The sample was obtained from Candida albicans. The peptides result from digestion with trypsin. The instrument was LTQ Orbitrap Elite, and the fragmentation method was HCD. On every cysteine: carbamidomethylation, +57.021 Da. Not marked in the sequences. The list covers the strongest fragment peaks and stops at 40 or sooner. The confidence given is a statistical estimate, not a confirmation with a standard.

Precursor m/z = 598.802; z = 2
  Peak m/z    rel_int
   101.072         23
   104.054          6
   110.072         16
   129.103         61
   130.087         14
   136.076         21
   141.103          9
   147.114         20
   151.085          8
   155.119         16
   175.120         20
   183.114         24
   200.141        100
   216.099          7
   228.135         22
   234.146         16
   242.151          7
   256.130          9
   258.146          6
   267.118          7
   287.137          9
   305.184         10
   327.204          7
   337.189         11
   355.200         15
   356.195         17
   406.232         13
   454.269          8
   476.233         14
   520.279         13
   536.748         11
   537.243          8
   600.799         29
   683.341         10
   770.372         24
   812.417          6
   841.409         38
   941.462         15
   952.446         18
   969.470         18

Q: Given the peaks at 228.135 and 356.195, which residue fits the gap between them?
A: Measured gap 128.060 versus residue mass 128.059: a match to glutamine (Q).

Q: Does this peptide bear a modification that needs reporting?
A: The answer is no.

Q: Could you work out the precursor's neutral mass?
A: 1195.589 Da, obtained as 2 × (m/z − 1.00728).

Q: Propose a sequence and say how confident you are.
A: NLQASYNTASK
Confidence in the match: very strong, 99%
Other candidates: nothing close

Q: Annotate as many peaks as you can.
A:
147.114,y(1) +K
234.146,y(2) +S
305.184,y(3) +A
406.232,y(4) +T
520.279,y(5) +N
683.341,y(6) +Y
770.372,y(7) +S
841.409,y(8) +A
969.470,y(9) +Q
228.135,b(2) +NL
356.195,b(3) +Q
129.103,y(1)-H2O
130.087,y(1)-NH3
952.446,y(9)-NH3
476.233,y(9)-H2O++
200.141,a(2)
216.099,int NT
242.151,int LQ
287.137,int QAS
101.072,immonium Q
136.076,immonium Y

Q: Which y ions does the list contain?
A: y1, y2, y3, y4, y5, y6, y7, y8 and y9.

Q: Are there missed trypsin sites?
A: It has none.